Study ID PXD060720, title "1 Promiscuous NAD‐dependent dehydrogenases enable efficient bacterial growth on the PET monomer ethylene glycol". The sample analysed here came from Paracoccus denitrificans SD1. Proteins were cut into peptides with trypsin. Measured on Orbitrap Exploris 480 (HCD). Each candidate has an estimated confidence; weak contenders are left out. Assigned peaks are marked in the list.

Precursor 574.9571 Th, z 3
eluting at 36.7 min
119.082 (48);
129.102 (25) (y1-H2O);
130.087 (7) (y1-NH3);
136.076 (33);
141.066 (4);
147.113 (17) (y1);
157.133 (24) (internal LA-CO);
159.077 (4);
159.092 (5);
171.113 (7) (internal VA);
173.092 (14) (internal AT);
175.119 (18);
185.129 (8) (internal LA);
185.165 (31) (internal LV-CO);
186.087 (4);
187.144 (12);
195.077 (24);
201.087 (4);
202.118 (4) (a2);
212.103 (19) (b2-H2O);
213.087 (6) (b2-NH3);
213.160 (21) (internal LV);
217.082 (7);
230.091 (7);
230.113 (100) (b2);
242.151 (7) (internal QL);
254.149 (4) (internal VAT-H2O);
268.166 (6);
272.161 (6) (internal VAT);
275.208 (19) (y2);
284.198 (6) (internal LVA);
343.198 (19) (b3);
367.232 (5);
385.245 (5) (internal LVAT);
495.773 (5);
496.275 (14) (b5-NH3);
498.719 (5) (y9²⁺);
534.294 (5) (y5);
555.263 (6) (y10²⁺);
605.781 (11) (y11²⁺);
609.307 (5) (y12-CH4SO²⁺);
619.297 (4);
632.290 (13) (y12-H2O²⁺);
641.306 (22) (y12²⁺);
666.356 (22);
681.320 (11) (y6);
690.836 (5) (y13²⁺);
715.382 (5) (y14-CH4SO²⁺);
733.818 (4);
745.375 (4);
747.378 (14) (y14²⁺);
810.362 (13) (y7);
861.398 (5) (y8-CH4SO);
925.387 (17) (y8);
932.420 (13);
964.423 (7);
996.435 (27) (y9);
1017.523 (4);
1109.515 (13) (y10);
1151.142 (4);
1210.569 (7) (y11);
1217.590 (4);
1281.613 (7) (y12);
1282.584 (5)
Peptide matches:
1. TQLVATLADEM(ox)GSDKK: 99%
PTMs: oxidation on M11
Calculated mass: 1721.8506 Da
Error: -0.6 ppm
Backbone bonds with an ion: 12 of 15
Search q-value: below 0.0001
Protein's organism: Paracoccus denitrificans